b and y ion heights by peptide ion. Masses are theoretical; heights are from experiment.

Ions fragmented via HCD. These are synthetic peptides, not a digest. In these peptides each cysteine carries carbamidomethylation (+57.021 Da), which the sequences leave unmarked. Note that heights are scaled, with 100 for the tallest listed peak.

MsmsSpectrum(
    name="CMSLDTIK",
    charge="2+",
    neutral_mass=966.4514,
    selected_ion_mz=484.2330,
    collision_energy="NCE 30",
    ions=[
    (147.113, 26, "y1"),
    (260.197, 8, "y2"),
    (292.078, 12, "b2"),
    (361.245, 12, "y3"),
    (379.110, 8, "b3"),
    (404.218, 1, "y7²⁺"),
    (476.271, 14, "y4"),
    (589.356, 14, "y5"),
    (607.221, 2, "b5"),
    (676.388, 100, "y6"),
    (708.269, 1, "b6"),
    (807.428, 20, "y7")
]
)

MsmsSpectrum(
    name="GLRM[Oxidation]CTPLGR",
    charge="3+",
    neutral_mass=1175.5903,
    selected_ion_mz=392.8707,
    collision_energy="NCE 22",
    ions=[
    (164.111, 1, "b3²⁺"),
    (171.113, 2, "b2"),
    (175.119, 2, "y1"),
    (221.642, 14, "y4²⁺"),
    (232.140, 4, "y2"),
    (237.628, 1, "b4²⁺"),
    (272.166, 1, "y5²⁺"),
    (317.644, 2, "b5²⁺"),
    (327.214, 2, "b3"),
    (345.224, 7, "y3"),
    (368.167, 11, "b6²⁺"),
    (416.694, 1, "b7²⁺"),
    (442.277, 100, "y4"),
    (473.236, 1, "b8²⁺"),
    (474.249, 4, "b4"),
    (503.750, 7, "y8²⁺"),
    (543.325, 2, "y5"),
    (560.292, 1, "y9²⁺"),
    (634.280, 2, "b5"),
    (703.356, 1, "y6"),
    (735.328, 4, "b6")
]
)

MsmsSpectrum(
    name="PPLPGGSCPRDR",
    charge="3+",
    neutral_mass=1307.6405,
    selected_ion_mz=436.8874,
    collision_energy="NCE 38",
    ions=[
    (175.119, 35, "y1"),
    (195.113, 6, "b2"),
    (272.154, 1, "y4²⁺"),
    (290.146, 3, "y2"),
    (308.197, 3, "b3"),
    (352.169, 2, "y5²⁺"),
    (395.685, 1, "y6²⁺"),
    (424.196, 5, "y7²⁺"),
    (452.706, 22, "y8²⁺"),
    (501.233, 100, "y9²⁺"),
    (510.258, 1, "b10²⁺"),
    (519.293, 1, "b6"),
    (543.300, 2, "y4"),
    (557.775, 10, "y10²⁺"),
    (606.301, 7, "y11²⁺"),
    (703.330, 1, "y5"),
    (790.362, 1, "y6"),
    (847.384, 1, "y7"),
    (904.405, 3, "y8"),
    (1001.458, 4, "y9")
]
)

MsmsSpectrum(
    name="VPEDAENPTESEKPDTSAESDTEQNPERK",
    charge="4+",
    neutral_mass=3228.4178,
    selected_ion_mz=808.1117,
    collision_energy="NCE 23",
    ions=[
    (197.128, 31, "b2"),
    (326.171, 27, "b3"),
    (501.254, 31, "y8²⁺"),
    (529.309, 35, "y4"),
    (602.284, 27, "y10²⁺"),
    (755.321, 41, "b7"),
    (759.675, 19, "y20³⁺"),
    (825.709, 82, "y22³⁺"),
    (902.403, 100, "y16²⁺"),
    (966.451, 48, "y17²⁺"),
    (968.759, 52, "y26³⁺"),
    (1011.773, 90, "y27³⁺"),
    (1013.940, 34, "b19²⁺"),
    (1044.124, 41, "y28³⁺"),
    (1074.488, 43, "y19²⁺"),
    (1203.560, 21, "y10"),
    (1238.060, 20, "y22²⁺"),
    (1298.538, 19, "b12")
]
)

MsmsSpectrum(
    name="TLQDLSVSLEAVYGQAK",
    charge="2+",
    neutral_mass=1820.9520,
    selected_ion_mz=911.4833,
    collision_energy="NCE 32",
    ions=[
    (147.113, 3, "y1"),
    (215.139, 25, "b2"),
    (218.150, 10, "y2"),
    (343.198, 10, "b3"),
    (346.208, 7, "y3"),
    (403.230, 42, "y4"),
    (458.225, 34, "b4"),
    (566.293, 63, "y5"),
    (571.309, 6, "b5"),
    (658.341, 6, "b6"),
    (665.362, 23, "y6"),
    (736.399, 36, "y7"),
    (865.441, 31, "y8"),
    (978.525, 23, "y9"),
    (1065.557, 100, "y10"),
    (1164.626, 40, "y11"),
    (1251.658, 74, "y12"),
    (1364.742, 13, "y13"),
    (1479.769, 21, "y14"),
    (1607.828, 8, "y15")
]
)